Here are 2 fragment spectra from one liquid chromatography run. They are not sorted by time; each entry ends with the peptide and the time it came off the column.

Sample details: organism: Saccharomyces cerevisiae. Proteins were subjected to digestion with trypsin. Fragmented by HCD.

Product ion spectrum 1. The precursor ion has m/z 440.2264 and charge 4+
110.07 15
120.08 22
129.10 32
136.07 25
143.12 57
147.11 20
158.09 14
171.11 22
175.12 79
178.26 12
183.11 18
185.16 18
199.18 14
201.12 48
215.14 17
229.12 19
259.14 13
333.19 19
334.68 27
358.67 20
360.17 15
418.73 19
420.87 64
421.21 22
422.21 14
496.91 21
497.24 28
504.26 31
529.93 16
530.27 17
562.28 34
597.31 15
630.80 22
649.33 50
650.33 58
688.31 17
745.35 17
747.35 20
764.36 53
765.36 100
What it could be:
* GLVLDHGGRHPDMPTR: secure
Labelled peaks:
y1+: 175.12
y4+: 504.26
y6++: 358.67
y10++: 562.28
y11++: 630.80
y11+++: 420.87
y12++: 688.31
y13+++: 496.91
y14+++: 529.93
b2+: 171.11
y1-NH3+: 158.09
y2-NH3+: 259.14
a2+: 143.12
Imm-H: 110.07
y13+++ 13C: 497.24
Eluted at 59.4 min

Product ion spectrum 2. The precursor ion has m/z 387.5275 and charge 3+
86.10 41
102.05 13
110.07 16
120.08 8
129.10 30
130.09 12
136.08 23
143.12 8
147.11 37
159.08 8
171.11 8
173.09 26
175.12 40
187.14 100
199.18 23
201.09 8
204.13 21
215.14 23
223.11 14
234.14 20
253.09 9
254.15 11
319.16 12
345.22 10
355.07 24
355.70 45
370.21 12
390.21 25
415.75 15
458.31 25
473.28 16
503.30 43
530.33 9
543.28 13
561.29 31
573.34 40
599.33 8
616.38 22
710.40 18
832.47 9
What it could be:
* AESYHDLAVR: secure
Labelled peaks:
y1+: 175.12
y3+: 345.22
y4+: 458.31
y5+: 573.34
y6+: 710.40
y6++: 355.70
b2+: 201.09
a2+: 173.09
Imm-L/I: 86.10
Imm-E: 102.05
Imm-H: 110.07
Imm-Y: 136.08
Eluted at 59.8 min